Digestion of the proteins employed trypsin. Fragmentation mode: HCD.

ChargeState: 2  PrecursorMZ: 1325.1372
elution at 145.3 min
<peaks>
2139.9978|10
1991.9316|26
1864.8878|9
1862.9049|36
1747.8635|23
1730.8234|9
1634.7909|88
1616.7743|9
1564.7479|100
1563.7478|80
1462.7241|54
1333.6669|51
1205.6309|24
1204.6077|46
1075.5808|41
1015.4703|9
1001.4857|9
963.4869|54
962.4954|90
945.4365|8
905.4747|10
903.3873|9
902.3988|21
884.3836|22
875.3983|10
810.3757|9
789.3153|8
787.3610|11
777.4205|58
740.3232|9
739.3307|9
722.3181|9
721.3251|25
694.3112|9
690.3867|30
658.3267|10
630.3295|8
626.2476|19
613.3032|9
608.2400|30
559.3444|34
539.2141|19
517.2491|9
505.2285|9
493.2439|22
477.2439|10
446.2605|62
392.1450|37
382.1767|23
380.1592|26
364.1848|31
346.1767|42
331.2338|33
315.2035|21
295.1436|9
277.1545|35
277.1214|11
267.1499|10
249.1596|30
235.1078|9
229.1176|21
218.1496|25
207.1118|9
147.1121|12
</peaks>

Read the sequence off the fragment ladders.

Neutral precursor mass: 2648.260 Da, from m/z 1325.1372 at charge 2+.

From the C-terminus, the y series, with water plus one proton (19.018) as its origin:
y1 147.1121: +128.0943 = K
y2 218.1496: +71.0375 = A
y3 331.2338: +113.0842 = L/I
y4 446.2605: +115.0267 = D
y5 559.3444: +113.0839 = L/I
y6 690.3867: +131.0423 = M
y7 777.4205: +87.0338 = S
y8 905.4747: +128.0542 = Q
y9 962.4954: +57.0207 = G
y10 1075.5808: +113.0854 = L/I
y11 1204.6077: +129.0269 = E
y12 1333.6669: +129.0592 = E
y13 1462.7241: +129.0572 = E
y15 1634.7909: +172.0668 = a gap consistent with A + T, or D + G
y16 1747.8635: +113.0726 = L/I
y17 1862.9049: +115.0414 = D
y18 1991.9316: +129.0267 = E
Final y -> MH+: 657.34 = residues not identified by this step

b series from the N-terminal end, starting value H+ (1.007):
b2 277.1545: +276.1472 = a gap consistent with L/I + Y
b3 364.1848: +87.0303 = S
b5 658.3267: +294.1419 = perhaps F + F
b6 787.3610: +129.0343 = E
b7 902.3988: +115.0378 = D
b8 1015.4703: +113.0715 = L/I

Together the steps give [gap 276.1472]S[gap 294.1419]EDL[gap 172.0668]EEELGQSMLDLAK, with each open stretch written as its mass. Mass does not tell L from I, so L stands for either.

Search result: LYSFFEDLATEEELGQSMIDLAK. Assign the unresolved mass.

LY weighs 276.147, for the gap of 276.1472.
FF weighs 294.137, for the gap of 294.1419.
AT weighs 172.085, for the gap of 172.0668.
Calculated mass 2648.257 Da; observed 2648.260 Da.

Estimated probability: 99%
Fragment ions: 1564.7479: y14 13C, 962.4954: y9, 1634.7909: y15, 1563.7478: y14, 446.2605: y4, 777.4205: y7, 1462.7241: y13, 1333.6669: y12, 1204.6077: y11, 346.1767: b3-H2O, 1075.5808: y10, 392.1450: int FED, 1862.9049: y17, 277.1545: b2, 559.3444: y5, 331.2338: y3, 364.1848: b3, 249.1596: a2, 690.3867: y6, 1991.9316: y18, 218.1496: y2, 1747.8635: y16, 382.1767: int SFF, 884.3836: b7-H2O, 493.2439: b4-H2O, 229.1176: int DL, 902.3988: b7, 539.2141: int FFED, 147.1121: y1, 787.3610: b6, 905.4747: y8, 658.3267: b5, 267.1499: int FF-CO, 235.1078: int SF, 1730.8234: y16-NH3, 295.1436: int FF, 505.2285: int FEDL, 1616.7743: y15-H2O, 207.1118: int SF-CO, 1015.4703: b8, 630.3295: a5